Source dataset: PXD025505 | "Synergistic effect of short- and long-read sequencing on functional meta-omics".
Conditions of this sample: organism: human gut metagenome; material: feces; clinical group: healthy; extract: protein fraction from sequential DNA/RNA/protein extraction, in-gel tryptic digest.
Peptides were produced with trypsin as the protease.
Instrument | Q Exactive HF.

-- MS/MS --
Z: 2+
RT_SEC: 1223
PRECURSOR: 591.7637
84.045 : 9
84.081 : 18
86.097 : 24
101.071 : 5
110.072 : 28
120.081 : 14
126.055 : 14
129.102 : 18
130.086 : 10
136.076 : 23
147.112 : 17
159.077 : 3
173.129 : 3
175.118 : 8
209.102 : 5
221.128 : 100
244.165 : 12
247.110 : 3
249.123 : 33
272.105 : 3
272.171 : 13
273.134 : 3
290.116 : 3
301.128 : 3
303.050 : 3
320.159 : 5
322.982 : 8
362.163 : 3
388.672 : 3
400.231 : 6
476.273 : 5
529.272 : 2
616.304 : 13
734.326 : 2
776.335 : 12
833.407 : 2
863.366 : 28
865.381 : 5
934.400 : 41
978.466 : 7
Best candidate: TFASC[Carbamidomethyl]SEQPR, 99%
PTMs: carbamidomethylation on C5
Monoisotopic mass: 1181.5135 Da
Share of listed intensity explained: 57%
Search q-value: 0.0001
Neutral mass: 1181.513 Da
Order not shown by the fragments: T1-F2
Marked peaks: 175.118 [y1], 272.171 [y2], 400.231 [y3], 529.272 [y4], 616.304 [y5], 776.335 [y6], 388.672 [y6 2+], 863.366 [y7], 934.400 [y8], 249.123 [b2], 320.159 [b3], 221.128 [a2], 159.077 [AS internal], 84.045 [imm. E-H2O], 101.071 [imm. Q], 120.081 [imm. F]